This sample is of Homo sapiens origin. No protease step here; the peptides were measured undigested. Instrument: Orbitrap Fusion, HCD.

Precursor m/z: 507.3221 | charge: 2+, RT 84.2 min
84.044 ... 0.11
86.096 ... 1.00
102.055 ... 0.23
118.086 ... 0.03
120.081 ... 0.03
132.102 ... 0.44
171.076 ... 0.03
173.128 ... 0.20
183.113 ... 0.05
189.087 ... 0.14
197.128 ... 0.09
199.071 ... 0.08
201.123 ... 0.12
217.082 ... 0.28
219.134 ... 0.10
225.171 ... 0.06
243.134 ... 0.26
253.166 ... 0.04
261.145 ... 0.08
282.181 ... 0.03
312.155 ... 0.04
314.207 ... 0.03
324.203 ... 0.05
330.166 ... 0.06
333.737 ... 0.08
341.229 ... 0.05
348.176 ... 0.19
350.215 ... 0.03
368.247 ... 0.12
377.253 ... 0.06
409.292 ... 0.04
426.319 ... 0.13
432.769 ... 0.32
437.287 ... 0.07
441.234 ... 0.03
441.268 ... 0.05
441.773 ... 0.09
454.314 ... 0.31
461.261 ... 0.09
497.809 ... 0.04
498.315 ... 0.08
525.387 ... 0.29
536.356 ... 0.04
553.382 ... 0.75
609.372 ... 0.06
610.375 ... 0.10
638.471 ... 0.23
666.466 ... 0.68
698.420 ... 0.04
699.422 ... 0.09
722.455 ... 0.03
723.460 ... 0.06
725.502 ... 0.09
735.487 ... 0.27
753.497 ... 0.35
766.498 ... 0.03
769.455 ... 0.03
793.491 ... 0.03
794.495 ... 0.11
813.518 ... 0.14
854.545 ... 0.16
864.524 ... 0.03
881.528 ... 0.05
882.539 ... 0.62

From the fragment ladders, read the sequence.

The precursor sits at m/z 507.3221 with charge 2+, so the neutral mass is 1012.630 Da.

The y ions, taken from the C-terminus, build up from water plus a proton (19.018):
y1 132.102: +113.084 = L/I
y2 261.145: +129.043 = E
y3 348.176: +87.031 = S
y4 461.261: +113.085 = L/I
Remainder from the last y ion to MH+: 552.38 = a stretch that the mass alone does not identify

b series, read from the N-terminus, beginning at a proton (1.007):
b? 341.229: +340.222 = a stretch that the mass alone does not identify
b? 454.314: +113.085 = L/I
b? 553.382: +99.068 = V
b? 666.466: +113.084 = L/I
b? 753.497: +87.031 = S
b? 882.539: +129.042 = E
From the final b ion to the full peptide (MH+, water subtracted): 113.09 = L/I

That gives [340.222 Da]LVLSEL; these steps do not settle the rest. Any L could be I.

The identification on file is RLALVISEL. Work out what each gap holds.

340.222: RLA, 340.222 by calculation
Calculated mass 1012.628 Da; observed 1012.630 Da.

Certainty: near certain
Matched peaks: y1 132.102, y2 261.145, y3 348.176, y4 461.261, b3 341.229, b4 454.314, b5 553.382, b6 666.466, b6^2+ 333.737, b7 753.497, b7^2+ 377.253, b8 882.539, b8^2+ 441.773, y2-18 243.134, y3-18 330.166, b2-17 253.166, b3-17 324.203, b4-17 437.287, b5-17 536.356, b7-18 735.487, b7-18^2+ 368.247, b8-18 864.524, b8-18^2+ 432.769, a4 426.319, a5 525.387, a6 638.471, a7 725.502, a8 854.545, precursor-18^2+ 498.315, internal IS-28 173.128, internal IS-18 183.113, internal SE-28 189.087, internal SE-18 199.071, internal IS 201.123, internal SE 217.082, immonium E-18 84.044, immonium L/I 86.096, immonium E 102.055